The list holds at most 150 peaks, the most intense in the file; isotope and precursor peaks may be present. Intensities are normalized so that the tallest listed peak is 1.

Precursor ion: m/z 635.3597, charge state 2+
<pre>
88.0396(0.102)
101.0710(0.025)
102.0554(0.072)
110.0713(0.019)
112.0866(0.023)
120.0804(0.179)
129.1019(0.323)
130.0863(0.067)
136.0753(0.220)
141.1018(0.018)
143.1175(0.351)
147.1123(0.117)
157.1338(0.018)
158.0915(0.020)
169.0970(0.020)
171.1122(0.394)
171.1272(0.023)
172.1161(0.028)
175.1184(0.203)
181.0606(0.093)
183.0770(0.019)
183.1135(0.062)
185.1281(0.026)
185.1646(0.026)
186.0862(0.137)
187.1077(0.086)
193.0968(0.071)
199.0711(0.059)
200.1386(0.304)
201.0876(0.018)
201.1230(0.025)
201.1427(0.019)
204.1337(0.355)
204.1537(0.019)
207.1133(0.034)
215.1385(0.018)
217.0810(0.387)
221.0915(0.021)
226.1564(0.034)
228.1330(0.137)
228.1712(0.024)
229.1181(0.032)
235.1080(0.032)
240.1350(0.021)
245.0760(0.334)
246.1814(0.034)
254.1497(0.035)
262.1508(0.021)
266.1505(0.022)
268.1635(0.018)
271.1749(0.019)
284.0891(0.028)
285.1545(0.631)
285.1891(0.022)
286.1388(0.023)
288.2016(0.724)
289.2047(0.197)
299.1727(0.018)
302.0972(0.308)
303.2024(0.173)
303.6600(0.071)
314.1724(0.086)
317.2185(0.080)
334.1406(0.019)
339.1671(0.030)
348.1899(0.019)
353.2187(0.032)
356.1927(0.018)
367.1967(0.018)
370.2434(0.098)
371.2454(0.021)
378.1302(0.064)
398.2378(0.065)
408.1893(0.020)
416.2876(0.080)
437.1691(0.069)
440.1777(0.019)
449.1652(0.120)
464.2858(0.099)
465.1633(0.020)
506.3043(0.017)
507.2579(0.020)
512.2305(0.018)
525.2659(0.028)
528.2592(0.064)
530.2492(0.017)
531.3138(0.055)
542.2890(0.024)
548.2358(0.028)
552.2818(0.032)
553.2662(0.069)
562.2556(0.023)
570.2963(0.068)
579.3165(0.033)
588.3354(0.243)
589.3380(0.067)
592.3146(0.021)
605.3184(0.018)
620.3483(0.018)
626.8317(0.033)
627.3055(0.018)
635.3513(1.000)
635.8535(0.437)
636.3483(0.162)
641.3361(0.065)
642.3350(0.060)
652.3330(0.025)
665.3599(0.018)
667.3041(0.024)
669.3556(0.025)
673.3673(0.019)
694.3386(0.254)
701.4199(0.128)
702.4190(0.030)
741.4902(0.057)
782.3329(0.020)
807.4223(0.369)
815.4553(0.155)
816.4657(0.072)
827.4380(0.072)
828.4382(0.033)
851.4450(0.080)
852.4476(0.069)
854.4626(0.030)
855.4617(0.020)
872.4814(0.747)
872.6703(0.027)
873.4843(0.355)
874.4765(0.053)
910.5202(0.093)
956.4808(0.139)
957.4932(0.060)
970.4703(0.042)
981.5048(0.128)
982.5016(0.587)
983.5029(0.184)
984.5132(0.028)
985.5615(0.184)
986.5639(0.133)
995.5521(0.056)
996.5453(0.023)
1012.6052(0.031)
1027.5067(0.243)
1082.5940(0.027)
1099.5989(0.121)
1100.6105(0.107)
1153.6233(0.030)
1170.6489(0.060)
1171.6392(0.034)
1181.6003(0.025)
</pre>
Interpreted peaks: y1+ +K 147.1123; y2+ +V 246.1814; y4+ +D[+57.0215]I 531.3138; y5+ +G 588.3354; y6+ +L 701.4199; y7+ +N 815.4553; y8+ +G 872.4814; y9+ +L 985.5615; y10+ +N 1099.5989; y11+ +A 1170.6489; b2+ +VA 171.1122; b3+ +N 285.1545; b4+ +L 398.2378; y1-H2O+ 129.1019; y1-NH3+ 130.0863; y2-H2O+ 228.1712; y8-H2O+ 854.4626; y10-NH3+ 1082.5940; y11-NH3+ 1153.6233; b6-NH3+ 552.2818; b7-NH3+ 665.3599; a2+ 143.1175; a4+ 370.2434; internal ANL 299.1727; internal ANLG 356.1927; b2+ isotope 172.1161; a4+ isotope 371.2454; y5+ isotope 589.3380; y6+ isotope 702.4190; y7+ isotope 816.4657; y8-H2O+ isotope 855.4617; y8+ isotope 873.4843; y9+ isotope 986.5639; y10+ isotope 1100.6105
Interpretation: VANLGNLGD[+57.0215]IVK
Probability: 0.25
Also possible: VANLGNLGDIVK[+57.0215] (confidence 0.05)

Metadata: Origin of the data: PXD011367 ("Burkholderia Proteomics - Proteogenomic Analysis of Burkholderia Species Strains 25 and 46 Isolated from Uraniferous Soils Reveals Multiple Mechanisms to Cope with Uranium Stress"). The sample derives from Burkholderia sp. H5.7(2011). The sample: strain: SRS-46; genome: SAMN08567954; material: cells; treatment: uranyl nitrate; dose: 1000 µM uranium; time: 1 day; medium: 4 M medium with 0.04% yeast extract. Proteolysis: trypsin. Tandem mass spectra were obtained on Q Exactive.